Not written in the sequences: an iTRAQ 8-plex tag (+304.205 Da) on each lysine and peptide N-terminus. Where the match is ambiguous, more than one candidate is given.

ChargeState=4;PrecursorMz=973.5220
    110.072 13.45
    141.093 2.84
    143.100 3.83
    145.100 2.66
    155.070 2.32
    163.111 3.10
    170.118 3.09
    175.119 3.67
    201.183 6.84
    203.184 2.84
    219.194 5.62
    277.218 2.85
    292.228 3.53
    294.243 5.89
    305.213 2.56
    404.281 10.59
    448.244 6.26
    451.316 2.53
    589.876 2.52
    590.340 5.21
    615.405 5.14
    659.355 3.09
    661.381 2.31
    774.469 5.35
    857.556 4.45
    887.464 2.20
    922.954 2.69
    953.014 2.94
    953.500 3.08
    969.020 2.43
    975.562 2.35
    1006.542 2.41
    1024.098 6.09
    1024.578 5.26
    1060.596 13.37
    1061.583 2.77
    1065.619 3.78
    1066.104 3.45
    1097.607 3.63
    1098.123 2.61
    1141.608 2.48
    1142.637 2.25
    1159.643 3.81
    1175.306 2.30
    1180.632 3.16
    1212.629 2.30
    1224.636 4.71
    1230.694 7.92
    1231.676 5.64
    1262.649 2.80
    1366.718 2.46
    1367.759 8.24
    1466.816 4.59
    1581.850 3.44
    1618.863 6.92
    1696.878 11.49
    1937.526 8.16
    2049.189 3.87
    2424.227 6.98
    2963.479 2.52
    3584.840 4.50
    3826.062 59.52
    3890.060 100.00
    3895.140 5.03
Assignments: 175.119 [y1+], 857.556 [y4+], 589.876 [y7++], 975.562 [y15++], 1024.098 [y16++], 1097.607 [y17++], 2424.227 [y19+], 1212.629 [y19++], 887.464 [y21+++], 404.281 [b1+], 590.340 [b3+], 661.381 [b4+], 774.469 [b5+], 1060.596 [b8+], 1159.643 [b9+], 1230.694 [b10+], 1367.759 [b11+], 1466.816 [b12+], 1581.850 [b13+], 1696.878 [b14+], 1180.632 [y19-CH4SO++], 1142.637 [b9-NH3+], 3584.840 [b29-H2O+], 969.020 [parent-NH3++++], 3890.060 [parent+], 110.072 [immonium H], 305.213 [whole tag]
Putative IDs:
1. VADALTNAVAHVDDM[+15.9949]PNALSALSDLHAHKLR with an M+1 precursor [very high, 98%]
Modifications: oxidation on M15 | Monoisotopic mass: 3889.0730 Da | Share of listed intensity explained: 55% | Cleavages seen: 16 of 30 | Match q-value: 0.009 | Source protein: Hemoglobin subunit alpha (HBA1, P69905) | Protein positions: 63-93 | Taxon: Homo sapiens

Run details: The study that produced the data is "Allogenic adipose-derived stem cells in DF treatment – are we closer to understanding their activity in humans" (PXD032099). The sample was obtained from Homo sapiens. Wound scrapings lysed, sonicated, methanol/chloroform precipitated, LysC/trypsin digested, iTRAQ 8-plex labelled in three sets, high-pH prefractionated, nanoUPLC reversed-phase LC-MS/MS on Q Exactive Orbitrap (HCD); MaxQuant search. The peptides come from proteins digested with trypsin. The peptides were measured on Q Exactive. Charge deconvolution was applied to those fragments whose charge was readable.